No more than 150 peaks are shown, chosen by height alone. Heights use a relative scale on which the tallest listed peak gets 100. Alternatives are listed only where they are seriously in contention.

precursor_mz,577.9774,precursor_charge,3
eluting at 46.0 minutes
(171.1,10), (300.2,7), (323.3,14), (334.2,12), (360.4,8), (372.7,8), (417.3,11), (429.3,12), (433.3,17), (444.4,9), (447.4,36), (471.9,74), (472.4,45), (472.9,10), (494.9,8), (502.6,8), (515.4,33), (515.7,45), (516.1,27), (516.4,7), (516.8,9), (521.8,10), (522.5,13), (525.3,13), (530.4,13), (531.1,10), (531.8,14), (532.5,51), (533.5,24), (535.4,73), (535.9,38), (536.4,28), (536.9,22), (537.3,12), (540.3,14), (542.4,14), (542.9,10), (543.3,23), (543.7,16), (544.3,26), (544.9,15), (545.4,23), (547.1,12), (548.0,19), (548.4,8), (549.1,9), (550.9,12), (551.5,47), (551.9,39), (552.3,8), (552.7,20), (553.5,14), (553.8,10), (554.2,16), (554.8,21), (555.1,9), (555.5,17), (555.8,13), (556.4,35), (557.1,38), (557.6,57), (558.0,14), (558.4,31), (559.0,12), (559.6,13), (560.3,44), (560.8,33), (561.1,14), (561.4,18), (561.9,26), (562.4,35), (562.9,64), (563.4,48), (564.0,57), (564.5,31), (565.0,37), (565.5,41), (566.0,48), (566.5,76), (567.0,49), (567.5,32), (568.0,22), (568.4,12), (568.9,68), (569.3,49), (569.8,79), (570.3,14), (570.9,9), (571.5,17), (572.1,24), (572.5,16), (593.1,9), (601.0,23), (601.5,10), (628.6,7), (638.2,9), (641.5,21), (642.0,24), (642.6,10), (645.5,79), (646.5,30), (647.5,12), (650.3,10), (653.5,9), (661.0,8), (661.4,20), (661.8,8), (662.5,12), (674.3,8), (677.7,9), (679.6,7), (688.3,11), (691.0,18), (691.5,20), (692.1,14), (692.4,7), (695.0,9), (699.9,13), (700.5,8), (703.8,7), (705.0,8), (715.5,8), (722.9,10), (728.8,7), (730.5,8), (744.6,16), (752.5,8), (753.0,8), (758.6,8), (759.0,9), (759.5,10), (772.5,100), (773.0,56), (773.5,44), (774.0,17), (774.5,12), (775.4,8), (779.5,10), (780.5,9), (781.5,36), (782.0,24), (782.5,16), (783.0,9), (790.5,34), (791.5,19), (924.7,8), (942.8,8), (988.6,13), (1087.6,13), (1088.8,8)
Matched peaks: y3 +E(me)VR 417.3, y4 +D 532.5, y5 +I 645.5, y6 +V 744.6, y6^2 372.7, y8^2 +PT 471.9, y10^2 +LE 593.1, y11^2 +D 650.3, y12^2 +V 699.9, y13^2 +Y 781.5, b2 +AV 171.1, b3 +Y 334.2, b4 +V 433.3, b6 +DL 661.4, b7 +E 790.5, b8^2 +P 444.4, b9 +T 988.6, b9^2 494.9, b10 +V 1087.6, b10^2 544.3, b11^2 +I 601.0, b14^2 +DE(me)V 779.5, b10-18^2 535.4, y4+i 533.5, y5+i 646.5, b7+i 791.5, b10+i 1088.8
Match: AVYVDLEPTVIDE(me)VR
Chance of being right: 70%
Competing matches: AVYVDLEPTVID(me)EVR, 15%; something else, 15%
Localization is not certain.

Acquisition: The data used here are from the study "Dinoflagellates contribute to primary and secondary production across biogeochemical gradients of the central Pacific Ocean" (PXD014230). Sample conditions: organism: marine plankton community; material: particulate biomass on filter; setting: 300 m depth; station: 5. Digestion enzyme: trypsin. Source instrument: Orbitrap Fusion. Fragments were measured at unit resolution, so match them within 0.5 m/z.